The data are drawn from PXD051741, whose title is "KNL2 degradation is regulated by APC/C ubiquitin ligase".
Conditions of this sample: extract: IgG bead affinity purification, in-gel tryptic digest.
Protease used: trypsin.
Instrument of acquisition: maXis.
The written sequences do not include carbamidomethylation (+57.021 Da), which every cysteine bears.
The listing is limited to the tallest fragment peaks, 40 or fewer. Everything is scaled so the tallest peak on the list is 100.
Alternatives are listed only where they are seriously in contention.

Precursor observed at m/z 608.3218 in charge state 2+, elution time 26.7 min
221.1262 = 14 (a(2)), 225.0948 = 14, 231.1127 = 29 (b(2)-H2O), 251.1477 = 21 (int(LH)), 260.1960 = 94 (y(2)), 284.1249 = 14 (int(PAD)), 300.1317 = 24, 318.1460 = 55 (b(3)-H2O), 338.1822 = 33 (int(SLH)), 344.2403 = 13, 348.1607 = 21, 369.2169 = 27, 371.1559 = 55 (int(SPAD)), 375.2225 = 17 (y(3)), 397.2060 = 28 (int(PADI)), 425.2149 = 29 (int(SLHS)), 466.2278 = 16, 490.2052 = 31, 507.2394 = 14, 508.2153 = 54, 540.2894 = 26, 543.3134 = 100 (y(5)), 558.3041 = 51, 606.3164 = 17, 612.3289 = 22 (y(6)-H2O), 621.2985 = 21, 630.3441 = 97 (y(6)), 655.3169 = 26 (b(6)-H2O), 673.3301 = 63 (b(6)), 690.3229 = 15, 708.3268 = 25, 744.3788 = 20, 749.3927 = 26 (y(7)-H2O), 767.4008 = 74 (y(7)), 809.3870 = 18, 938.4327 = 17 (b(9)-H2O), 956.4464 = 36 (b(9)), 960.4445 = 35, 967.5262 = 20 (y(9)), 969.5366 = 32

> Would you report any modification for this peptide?
No, none.

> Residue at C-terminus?
K (lysine).

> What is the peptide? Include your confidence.
FTSLHSPADIK, 99%

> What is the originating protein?
Brefeldin A-inhibited guanine nucleotide-exchange protein 2 (BIG2, Q9LZX8), residues 934 to 944 (shared; other genes: 7).

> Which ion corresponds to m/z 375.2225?
Ion y(3) is the peak at m/z 375.2225: the last 3 residues (DIK), charge 1+.

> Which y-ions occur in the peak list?
y2, y3, y5, y6, y7 and y9.

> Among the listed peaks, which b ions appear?
b6 and b9.